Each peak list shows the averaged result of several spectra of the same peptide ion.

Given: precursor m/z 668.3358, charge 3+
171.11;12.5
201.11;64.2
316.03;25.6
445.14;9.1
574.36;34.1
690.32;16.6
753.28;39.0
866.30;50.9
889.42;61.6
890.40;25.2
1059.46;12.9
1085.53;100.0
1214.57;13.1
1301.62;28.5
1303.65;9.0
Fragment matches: y5 = 574.36; y8 +SLD = 889.42; y8++ = 445.14; y10 +PV = 1085.53; y11 +E = 1214.57; y12 +S = 1301.62; y8 isotope = 890.40
Call: SDADAEISEPVSLDLTGKR
ID confidence: strong
Alternatives: nothing close
Modified residues: none
Formula: C83H139N23O34
Intensity explained: 54%
Bond coverage: 5 of 18

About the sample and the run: This sample is of Zea mays origin. Fragmentation: HCD. MS2 resolution: low (0.5 m/z tolerance).